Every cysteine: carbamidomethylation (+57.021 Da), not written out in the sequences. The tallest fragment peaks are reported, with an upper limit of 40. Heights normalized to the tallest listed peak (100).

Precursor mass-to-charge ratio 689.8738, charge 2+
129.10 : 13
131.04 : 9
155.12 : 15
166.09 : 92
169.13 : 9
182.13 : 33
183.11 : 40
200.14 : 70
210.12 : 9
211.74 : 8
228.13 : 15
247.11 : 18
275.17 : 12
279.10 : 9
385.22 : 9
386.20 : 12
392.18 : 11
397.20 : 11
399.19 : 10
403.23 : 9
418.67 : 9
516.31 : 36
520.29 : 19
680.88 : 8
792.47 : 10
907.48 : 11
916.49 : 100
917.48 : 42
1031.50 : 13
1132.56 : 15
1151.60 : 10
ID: QVLMDYIIQQK, probability 0.99
Mods: none
Chemical formula: C62H103N15O18S
Precursor mass error: +0.3 ppm
Share of listed intensity explained: 34%
Backbone bonds with an ion: 6 of 10
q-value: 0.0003
Stretches of unproven order: Q1-V2, L3-M4, Y6-I7, Q10-K11
Assignments: y1-H2O = 129.10; a2 = 200.14; b2-H2O = 210.12; b2 = 228.13; y2 = 275.17; y3-H2O = 385.22; y3-NH3 = 386.20; int DYI = 392.18; y3 = 403.23; y4 = 516.31; precursor-H2O++ = 680.88; y6 = 792.47; y7 = 907.48; y9 = 1151.60

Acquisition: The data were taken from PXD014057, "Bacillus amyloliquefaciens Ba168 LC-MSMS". The material is from Bacillus amyloliquefaciens. The sample: strain: Ba168 (CGMCC 6462); material: culture supernatant proteins; medium: inorganic nitrogen medium (glucose, ammonium sulfate); time: 72 h; extract: ammonium sulfate precipitate, tryptic digest. Cleavage enzyme: trypsin. The instrument used was Q Exactive.